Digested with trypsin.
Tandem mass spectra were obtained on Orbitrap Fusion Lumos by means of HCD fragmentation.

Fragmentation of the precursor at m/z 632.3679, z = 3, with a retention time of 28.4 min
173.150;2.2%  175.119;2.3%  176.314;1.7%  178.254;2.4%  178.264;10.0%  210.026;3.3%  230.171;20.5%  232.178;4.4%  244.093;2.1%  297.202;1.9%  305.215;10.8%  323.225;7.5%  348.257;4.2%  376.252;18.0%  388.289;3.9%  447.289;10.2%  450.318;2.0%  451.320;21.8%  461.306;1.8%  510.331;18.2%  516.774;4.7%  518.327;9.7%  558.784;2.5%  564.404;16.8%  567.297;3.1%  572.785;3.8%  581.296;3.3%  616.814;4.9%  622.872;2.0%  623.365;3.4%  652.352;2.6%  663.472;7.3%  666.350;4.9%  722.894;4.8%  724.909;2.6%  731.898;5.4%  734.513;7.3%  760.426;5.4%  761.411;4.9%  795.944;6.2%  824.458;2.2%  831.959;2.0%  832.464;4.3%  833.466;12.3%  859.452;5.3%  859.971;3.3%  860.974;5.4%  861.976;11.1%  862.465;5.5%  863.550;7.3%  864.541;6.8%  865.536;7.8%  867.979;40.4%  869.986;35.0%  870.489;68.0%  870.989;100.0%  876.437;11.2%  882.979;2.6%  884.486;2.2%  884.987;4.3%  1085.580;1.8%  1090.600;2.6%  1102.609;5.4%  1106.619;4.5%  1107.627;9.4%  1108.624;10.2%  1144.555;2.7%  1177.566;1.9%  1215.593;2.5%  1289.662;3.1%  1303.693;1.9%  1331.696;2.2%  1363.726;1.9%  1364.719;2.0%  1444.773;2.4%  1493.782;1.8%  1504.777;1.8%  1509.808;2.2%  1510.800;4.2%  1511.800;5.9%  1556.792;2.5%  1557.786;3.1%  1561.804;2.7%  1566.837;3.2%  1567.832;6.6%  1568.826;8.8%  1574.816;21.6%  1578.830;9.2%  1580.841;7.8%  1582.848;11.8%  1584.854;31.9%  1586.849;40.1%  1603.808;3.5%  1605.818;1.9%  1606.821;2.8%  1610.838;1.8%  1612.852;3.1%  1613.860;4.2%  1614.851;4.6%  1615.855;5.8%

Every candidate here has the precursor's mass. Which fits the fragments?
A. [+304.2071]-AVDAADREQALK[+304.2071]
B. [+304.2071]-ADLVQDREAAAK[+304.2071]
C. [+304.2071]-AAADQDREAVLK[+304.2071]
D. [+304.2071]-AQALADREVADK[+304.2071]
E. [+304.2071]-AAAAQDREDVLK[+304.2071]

Answer: C

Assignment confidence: confident
Fragment assignments: cleaved tag (305.215), a1 (348.257), b1 (376.252), b2 (447.289), y1 (451.320), y6++ (510.331), b7++ (516.774), b3 (518.327), y2 (564.404), b8-NH3++ (572.785), b8++ (581.296), b9++ (616.814), y8-H2O++ (622.872), y8-NH3++ (623.365), y3 (663.472), b10++ (666.350), b11++ (722.894), y10++ (724.909), y4 (734.513), y11++ (760.426), b5 (761.411), y5 (863.550), b6 (876.437), b8-NH3 (1144.555), b9-NH3 (1215.593), a10 (1303.693), b10 (1331.696), b11 (1444.773)